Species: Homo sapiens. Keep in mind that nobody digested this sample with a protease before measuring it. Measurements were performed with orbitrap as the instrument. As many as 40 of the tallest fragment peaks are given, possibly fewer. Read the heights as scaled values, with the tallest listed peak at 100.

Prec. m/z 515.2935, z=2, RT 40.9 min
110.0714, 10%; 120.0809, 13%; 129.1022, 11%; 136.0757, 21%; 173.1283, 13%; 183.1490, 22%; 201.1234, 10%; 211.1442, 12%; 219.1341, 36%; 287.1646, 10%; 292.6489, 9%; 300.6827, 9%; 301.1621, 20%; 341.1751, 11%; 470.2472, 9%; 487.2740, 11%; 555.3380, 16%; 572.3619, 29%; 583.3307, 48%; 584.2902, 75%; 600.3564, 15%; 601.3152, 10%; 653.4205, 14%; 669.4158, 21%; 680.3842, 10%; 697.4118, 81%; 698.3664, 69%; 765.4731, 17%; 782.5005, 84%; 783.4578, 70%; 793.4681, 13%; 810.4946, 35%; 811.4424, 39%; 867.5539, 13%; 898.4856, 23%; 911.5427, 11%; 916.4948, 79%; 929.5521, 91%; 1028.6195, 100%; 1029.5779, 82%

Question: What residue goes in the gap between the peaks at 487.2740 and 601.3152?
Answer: Gap of 114.0412 observed, consistent with residue mass 114.0429 for asparagine (N).

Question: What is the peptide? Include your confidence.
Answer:
1) RRSSNPLSL - 99%

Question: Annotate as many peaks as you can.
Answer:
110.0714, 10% ?; 120.0809, 13% ?; 129.1022, 11% ?; 136.0757, 21% ?; 173.1283, 13% ?; 183.1490, 22% ?; 201.1234, 10% y2-H2O; 211.1442, 12% ?; 219.1341, 36% y2; 287.1646, 10% ?; 292.6489, 9% b5-NH3(2+); 300.6827, 9% ?; 301.1621, 20% b5(2+); 341.1751, 11% b6-NH3(2+); 470.2472, 9% b4-NH3; 487.2740, 11% b4; 555.3380, 16% ?; 572.3619, 29% ?; 583.3307, 48% ?; 584.2902, 75% b5-NH3; 600.3564, 15% ?; 601.3152, 10% b5; 653.4205, 14% ?; 669.4158, 21% ?; 680.3842, 10% ?; 697.4118, 81% ?; 698.3664, 69% b6; 765.4731, 17% ?; 782.5005, 84% ?; 783.4578, 70% ?; 793.4681, 13% ?; 810.4946, 35% ?; 811.4424, 39% ?; 867.5539, 13% ?; 898.4856, 23% b8; 911.5427, 11% ?; 916.4948, 79% ?; 929.5521, 91% ?; 1028.6195, 100% ?; 1029.5779, 82% parent